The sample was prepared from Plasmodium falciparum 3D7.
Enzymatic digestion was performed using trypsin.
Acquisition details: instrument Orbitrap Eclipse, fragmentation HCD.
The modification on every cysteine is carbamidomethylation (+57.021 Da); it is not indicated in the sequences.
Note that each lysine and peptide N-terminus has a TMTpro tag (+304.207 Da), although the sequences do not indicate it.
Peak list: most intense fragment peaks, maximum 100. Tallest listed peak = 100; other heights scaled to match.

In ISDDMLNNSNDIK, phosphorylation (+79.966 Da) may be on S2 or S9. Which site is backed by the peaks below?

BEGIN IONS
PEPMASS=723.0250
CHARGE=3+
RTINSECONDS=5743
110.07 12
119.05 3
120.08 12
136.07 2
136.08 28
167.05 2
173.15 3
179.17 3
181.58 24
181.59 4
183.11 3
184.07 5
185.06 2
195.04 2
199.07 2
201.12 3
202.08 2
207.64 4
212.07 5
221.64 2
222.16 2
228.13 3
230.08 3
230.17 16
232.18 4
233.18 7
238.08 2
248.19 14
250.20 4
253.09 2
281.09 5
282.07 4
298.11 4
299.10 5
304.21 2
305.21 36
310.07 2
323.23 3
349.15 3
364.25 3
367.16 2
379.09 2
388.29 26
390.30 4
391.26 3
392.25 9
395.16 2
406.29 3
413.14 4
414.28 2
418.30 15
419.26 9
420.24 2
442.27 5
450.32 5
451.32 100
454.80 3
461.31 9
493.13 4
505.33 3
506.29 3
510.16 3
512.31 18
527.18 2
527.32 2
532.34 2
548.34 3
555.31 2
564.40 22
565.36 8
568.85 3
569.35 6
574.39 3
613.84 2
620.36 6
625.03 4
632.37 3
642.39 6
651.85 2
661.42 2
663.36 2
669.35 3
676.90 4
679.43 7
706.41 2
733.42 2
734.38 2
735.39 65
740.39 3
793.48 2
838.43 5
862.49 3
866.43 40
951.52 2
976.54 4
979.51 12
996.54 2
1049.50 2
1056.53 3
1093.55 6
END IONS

b4 at 735.39, b5 at 866.43 and b6 at 979.51 will fit S9 but will not fit S2. Localized to S9: ISDDMLNNS[+79.9663]NDIK.

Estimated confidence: confident, 99%
Annotation:
305.21	cleaved tag
390.30	a1
418.30	b1
451.32	y1
505.33	b2
510.16	S[+79.9663]NDI internal
564.40	y2
620.36	b3
661.42	y3-H2O
679.43	y3
735.39	b4
793.48	y4
838.43	a5
862.49	y5-H3PO4
866.43	b5
951.52	a6
976.54	y6-H3PO4
979.51	b6
1093.55	b7